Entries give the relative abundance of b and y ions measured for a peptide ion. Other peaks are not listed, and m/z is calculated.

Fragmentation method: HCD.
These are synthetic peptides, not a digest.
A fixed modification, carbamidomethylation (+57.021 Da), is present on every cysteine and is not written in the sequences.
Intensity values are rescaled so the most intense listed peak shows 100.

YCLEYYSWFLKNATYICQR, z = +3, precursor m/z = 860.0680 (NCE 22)
Peak: 324.101, Intensity: 53 b2 | Peak: 437.185, Intensity: 12 b3 | Peak: 463.208, Intensity: 5 y3 | Peak: 566.228, Intensity: 12 b4
Peak: 576.292, Intensity: 7 y4 | Peak: 577.293, Intensity: 8 y9^2 | Peak: 633.835, Intensity: 4 y10^2 | Peak: 707.369, Intensity: 4 y11^2
Peak: 729.291, Intensity: 4 b5 | Peak: 739.356, Intensity: 11 y5 | Peak: 800.409, Intensity: 7 y12^2 | Peak: 834.382, Intensity: 1 b12^2
Peak: 840.403, Intensity: 13 y6 | Peak: 843.925, Intensity: 14 y13^2 | Peak: 869.900, Intensity: 5 b13^2 | Peak: 892.355, Intensity: 3 b6
Peak: 911.440, Intensity: 5 y7 | Peak: 920.424, Intensity: 3 b14^2 | Peak: 925.456, Intensity: 26 y14^2 | Peak: 1006.988, Intensity: 37 y15^2
Peak: 1025.483, Intensity: 9 y8 | Peak: 1071.509, Intensity: 50 y16^2 | Peak: 1128.051, Intensity: 100 y17^2 | Peak: 1153.578, Intensity: 3 y9
Peak: 1208.067, Intensity: 9 y18^2

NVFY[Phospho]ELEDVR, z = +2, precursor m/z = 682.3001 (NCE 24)
Peak: 175.119, Intensity: 10 y1 | Peak: 214.119, Intensity: 34 b2 | Peak: 274.187, Intensity: 20 y2 | Peak: 361.187, Intensity: 11 b3
Peak: 389.214, Intensity: 9 y3 | Peak: 518.257, Intensity: 12 y4 | Peak: 575.744, Intensity: 83 y8^2 | Peak: 604.217, Intensity: 4 b4
Peak: 625.279, Intensity: 11 y9^2 | Peak: 631.341, Intensity: 7 y5 | Peak: 733.259, Intensity: 6 b5 | Peak: 760.384, Intensity: 16 y6
Peak: 846.343, Intensity: 4 b6 | Peak: 975.386, Intensity: 3 b7 | Peak: 1003.413, Intensity: 40 y7 | Peak: 1090.413, Intensity: 5 b8
Peak: 1150.482, Intensity: 100 y8 | Peak: 1189.481, Intensity: 1 b9

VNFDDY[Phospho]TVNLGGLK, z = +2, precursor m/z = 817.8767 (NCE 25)
Peak: 147.113, Intensity: 8 y1 | Peak: 214.119, Intensity: 68 b2 | Peak: 260.197, Intensity: 2 y2 | Peak: 317.218, Intensity: 8 y3
Peak: 361.187, Intensity: 16 b3 | Peak: 374.240, Intensity: 35 y4 | Peak: 476.214, Intensity: 9 b4 | Peak: 487.324, Intensity: 16 y5
Peak: 580.273, Intensity: 8 y10^2 | Peak: 591.241, Intensity: 5 b5 | Peak: 601.367, Intensity: 39 y6 | Peak: 637.787, Intensity: 6 y11^2
Peak: 700.435, Intensity: 19 y7 | Peak: 711.321, Intensity: 100 y12^2 | Peak: 768.343, Intensity: 33 y13^2 | Peak: 801.483, Intensity: 35 y8
Peak: 834.271, Intensity: 3 b6 | Peak: 935.318, Intensity: 5 b7 | Peak: 1034.387, Intensity: 3 b8 | Peak: 1044.513, Intensity: 28 y9
Peak: 1148.430, Intensity: 2 b9 | Peak: 1159.539, Intensity: 49 y10 | Peak: 1261.514, Intensity: 5 b10 | Peak: 1274.566, Intensity: 73 y11
Peak: 1421.635, Intensity: 41 y12 | Peak: 1535.678, Intensity: 2 y13

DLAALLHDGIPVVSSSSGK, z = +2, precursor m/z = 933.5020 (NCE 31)
Peak: 147.113, Intensity: 8 y1 | Peak: 204.134, Intensity: 19 y2 | Peak: 229.118, Intensity: 26 b2 | Peak: 291.166, Intensity: 22 y3
Peak: 300.155, Intensity: 68 b3 | Peak: 371.193, Intensity: 96 b4 | Peak: 378.198, Intensity: 20 y4 | Peak: 465.230, Intensity: 23 y5
Peak: 484.277, Intensity: 58 b5 | Peak: 509.282, Intensity: 1 y11^2 | Peak: 552.262, Intensity: 50 y6 | Peak: 558.806, Intensity: 4 b11^2
Peak: 597.361, Intensity: 16 b6 | Peak: 635.325, Intensity: 26 y13^2 | Peak: 651.331, Intensity: 27 y7 | Peak: 691.867, Intensity: 8 y14^2
Peak: 734.420, Intensity: 16 b7 | Peak: 748.409, Intensity: 8 y15^2 | Peak: 750.399, Intensity: 4 y8 | Peak: 783.928, Intensity: 6 y16^2
Peak: 819.446, Intensity: 6 y17^2 | Peak: 847.452, Intensity: 100 y9 | Peak: 849.446, Intensity: 20 b8 | Peak: 875.989, Intensity: 4 y18^2
Peak: 906.468, Intensity: 20 b9 | Peak: 960.536, Intensity: 4 y10 | Peak: 1017.557, Intensity: 25 y11 | Peak: 1019.552, Intensity: 48 b10
Peak: 1116.605, Intensity: 2 b11 | Peak: 1132.584, Intensity: 27 y12 | Peak: 1215.673, Intensity: 10 b12 | Peak: 1269.643, Intensity: 41 y13
Peak: 1314.742, Intensity: 6 b13 | Peak: 1382.727, Intensity: 14 y14 | Peak: 1401.774, Intensity: 2 b14 | Peak: 1495.812, Intensity: 4 y15
Peak: 1566.849, Intensity: 2 y16

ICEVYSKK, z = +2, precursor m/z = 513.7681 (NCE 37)
Peak: 147.113, Intensity: 51 y1 | Peak: 274.122, Intensity: 49 b2 | Peak: 275.208, Intensity: 22 y2 | Peak: 362.240, Intensity: 40 y3
Peak: 403.165, Intensity: 20 b3 | Peak: 457.226, Intensity: 41 y7^2 | Peak: 525.303, Intensity: 51 y4 | Peak: 624.372, Intensity: 41 y5
Peak: 753.414, Intensity: 68 y6 | Peak: 913.445, Intensity: 100 y7